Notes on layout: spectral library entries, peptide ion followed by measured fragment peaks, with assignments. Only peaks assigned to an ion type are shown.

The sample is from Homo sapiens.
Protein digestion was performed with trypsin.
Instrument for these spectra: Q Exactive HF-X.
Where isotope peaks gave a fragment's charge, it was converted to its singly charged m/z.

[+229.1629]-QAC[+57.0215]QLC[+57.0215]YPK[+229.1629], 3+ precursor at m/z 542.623
  473.330 | 100 y2
  230.171 | 98 intact tag
  136.076 | 87 imm Y
  376.277 | 52 y1
  717.357 | 43 b4
  589.298 | 43 b3
  429.267 | 33 b2
  133.043 | 33 imm C(cam)
  358.230 | 26 b1
  237.169 | 18 y2²⁺
  689.364 | 15 a4
  101.071 | 15 imm Q
  830.442 | 14 b5
  561.303 | 11 a3
  636.394 | 10 y3
Confidence: 99%

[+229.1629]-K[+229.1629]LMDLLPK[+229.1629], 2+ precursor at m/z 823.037
  230.171 | 100 intact tag
  473.330 | 79 y2
  1645.075 | 77 precursor
  946.583 | 69 b4
  1059.667 | 33 b5
  1172.752 | 21 b6
  587.430 | 21 b1
  376.277 | 19 y1
  1144.757 | 8 a6
  699.499 | 8 y4
  700.514 | 8 b2
  559.435 | 6 a1
  586.413 | 5 y3
  831.555 | 4 b3
  945.571 | 3 y6
  672.519 | 3 a2
  1031.672 | 3 a5
  814.528 | 3 y5
Confidence: 99%

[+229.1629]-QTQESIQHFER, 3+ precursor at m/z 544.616
  230.171 | 100 intact tag
  588.291 | 55 y4
  175.120 | 38 y1
  110.072 | 38 imm H
  803.412 | 32 b5
  451.231 | 30 y3
  587.336 | 27 b3
  358.230 | 25 b1
  459.278 | 24 b2
  101.071 | 23 imm Q
  716.347 | 19 y5
  699.320 | 16 y5-NH3
  785.399 | 16 b5-H2O
  716.381 | 16 b4
  102.055 | 14 imm E
  916.471 | 9 y7
  829.435 | 9 y6
  304.162 | 8 y2
Confidence: 99%

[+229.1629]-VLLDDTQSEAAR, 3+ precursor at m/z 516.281
  230.171 | 100 intact tag
  442.324 | 47 b2
  533.270 | 32 y5
  329.240 | 30 b1
  175.119 | 25 y1
  670.436 | 21 b4
  555.409 | 17 b3
  317.194 | 11 y3
  785.464 | 10 b5
  644.301 | 9 y6-NH3
  301.245 | 9 a1
  158.093 | 9 y1-NH3
  446.237 | 9 y4
  101.071 | 7 imm Q
  102.055 | 6 imm E
  643.318 | 5 y6-H2O
  229.130 | 5 y2-NH3
  246.157 | 5 y2
  300.168 | 4 y3-NH3
Confidence: 99%

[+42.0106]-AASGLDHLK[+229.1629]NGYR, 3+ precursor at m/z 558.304
  230.171 | 100 intact tag
  1116.652 | 39 y7
  110.072 | 22 imm H
  175.119 | 18 y1
  185.093 | 12 b2
  136.076 | 7 imm Y
  1326.745 | 7 y9-H2O
  114.055 | 6 b1
  490.299 | 5 y6²⁺
  158.093 | 5 y1-NH3
  254.114 | 4 b3-H2O
  311.136 | 4 b4-H2O
  433.757 | 4 y5²⁺
Confidence: 99%